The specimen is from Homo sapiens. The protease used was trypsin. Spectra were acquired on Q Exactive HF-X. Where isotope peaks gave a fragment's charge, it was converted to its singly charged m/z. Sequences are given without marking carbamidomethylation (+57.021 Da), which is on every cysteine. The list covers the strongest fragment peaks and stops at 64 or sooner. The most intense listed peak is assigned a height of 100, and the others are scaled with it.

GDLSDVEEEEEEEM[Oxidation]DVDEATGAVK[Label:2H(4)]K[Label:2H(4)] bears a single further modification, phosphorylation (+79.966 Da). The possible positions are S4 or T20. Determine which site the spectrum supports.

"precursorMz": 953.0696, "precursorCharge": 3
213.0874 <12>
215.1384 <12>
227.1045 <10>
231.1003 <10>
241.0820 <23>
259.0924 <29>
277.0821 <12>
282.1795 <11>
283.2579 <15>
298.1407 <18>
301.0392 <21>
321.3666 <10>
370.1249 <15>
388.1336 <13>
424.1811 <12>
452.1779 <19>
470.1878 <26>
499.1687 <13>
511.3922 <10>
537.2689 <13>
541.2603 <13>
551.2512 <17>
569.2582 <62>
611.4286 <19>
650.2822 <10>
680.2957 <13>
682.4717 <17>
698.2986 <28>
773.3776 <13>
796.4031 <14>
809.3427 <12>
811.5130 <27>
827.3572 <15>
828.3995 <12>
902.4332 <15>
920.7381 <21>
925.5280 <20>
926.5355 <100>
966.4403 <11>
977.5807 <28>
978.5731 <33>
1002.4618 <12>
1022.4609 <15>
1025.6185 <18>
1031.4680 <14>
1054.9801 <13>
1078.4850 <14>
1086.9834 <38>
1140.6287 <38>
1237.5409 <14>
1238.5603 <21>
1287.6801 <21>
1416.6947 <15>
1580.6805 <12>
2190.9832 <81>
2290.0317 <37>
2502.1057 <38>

S4 accounts for y9 at 926.5355, y11 at 1140.6287 and y19 at 2190.9832, which T20 cannot do. The modification is assigned to S4: GDLS[Phospho]DVEEEEEEEM[Oxidation]DVDEATGAVK[Label:2H(4)]K[Label:2H(4)].

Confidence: almost certain
Fragment ions: y9 (926.5355), y19 (2190.9832), b6-98 (569.2582), y19-18^2+ (1086.9834), y11 (1140.6287), y20 (2290.0317), EE internal (259.0924), b7-98 (698.2986), y8 (811.5130), b5-98 (470.1878), EE-18 internal (241.0820), y12 (1287.6801), y6 (611.4286), y10 (1025.6185), y7 (682.4717), y16^2+ (902.4332), y18-18^2+ (1022.4609), y2 (283.2579), y13 (1416.6947), b8-98 (827.3572), EEE-18 internal (370.1249), y18^2+ (1031.4680), y22-98^2+ (1237.5409), EEE internal (388.1336), y14^2+ (773.3776)